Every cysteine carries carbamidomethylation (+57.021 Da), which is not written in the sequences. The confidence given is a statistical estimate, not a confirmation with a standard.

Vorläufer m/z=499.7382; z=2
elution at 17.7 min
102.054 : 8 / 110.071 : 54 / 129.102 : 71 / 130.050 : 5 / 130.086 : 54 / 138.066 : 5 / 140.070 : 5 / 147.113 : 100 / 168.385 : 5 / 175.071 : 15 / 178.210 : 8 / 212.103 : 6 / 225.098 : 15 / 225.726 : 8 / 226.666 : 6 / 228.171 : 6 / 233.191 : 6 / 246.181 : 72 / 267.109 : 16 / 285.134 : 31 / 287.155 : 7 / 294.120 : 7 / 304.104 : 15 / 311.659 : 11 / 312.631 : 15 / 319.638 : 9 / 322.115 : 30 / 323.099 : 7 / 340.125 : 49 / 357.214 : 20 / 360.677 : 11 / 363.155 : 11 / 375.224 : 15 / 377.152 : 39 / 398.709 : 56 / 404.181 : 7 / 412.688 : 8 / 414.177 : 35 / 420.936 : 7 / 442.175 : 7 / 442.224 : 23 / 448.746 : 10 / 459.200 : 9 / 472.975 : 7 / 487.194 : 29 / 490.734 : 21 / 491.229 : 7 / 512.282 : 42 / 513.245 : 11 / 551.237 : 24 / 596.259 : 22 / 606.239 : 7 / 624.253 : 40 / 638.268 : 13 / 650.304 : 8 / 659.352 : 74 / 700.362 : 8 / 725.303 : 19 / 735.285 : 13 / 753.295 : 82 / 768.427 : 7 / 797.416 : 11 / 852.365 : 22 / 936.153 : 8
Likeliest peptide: DSHFHEVK - almost certain, 99%
Modified residues: none; Calculated mass: 997.4617 Da; Precursor error: +0.1 ppm; Matched intensity: 83%; Order not fixed by the main ion series: none
Peak identities:
102.054 → immonium E
110.071 → immonium H
129.102 → y(1)-H2O+
130.086 → y(1)-NH3+
147.113 → y(1)+
175.071 → a(2)+
225.098 → internal SH
228.171 → y(2)-H2O+
246.181 → y(2)+
267.109 → internal HE
285.134 → internal HF
312.631 → b(5)++
322.115 → b(3)-H2O+
340.125 → b(3)+
357.214 → y(3)-H2O+
375.224 → y(3)+
377.152 → b(6)++
398.709 → y(6)++
414.177 → internal FHE
442.224 → y(7)++
459.200 → a(4)+
487.194 → b(4)+
490.734 → parent-H2O++
491.229 → parent-NH3++
512.282 → y(4)+
513.245 → internal FHEV
551.237 → internal HFHE
596.259 → a(5)+
606.239 → b(5)-H2O+
624.253 → b(5)+
659.352 → y(5)+
725.303 → a(6)+
735.285 → b(6)-H2O+
753.295 → b(6)+
852.365 → b(7)+

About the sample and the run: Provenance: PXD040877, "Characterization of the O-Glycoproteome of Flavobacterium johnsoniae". Biological source: Flavobacterium johnsoniae UW101. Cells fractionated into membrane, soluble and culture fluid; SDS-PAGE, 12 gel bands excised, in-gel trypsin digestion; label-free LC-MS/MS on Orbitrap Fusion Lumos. Conditions of this sample: strain: UW101; extract: SDS-PAGE gel bands, trypsin digest. Protein cleavage by trypsin. The instrument was Orbitrap Fusion Lumos.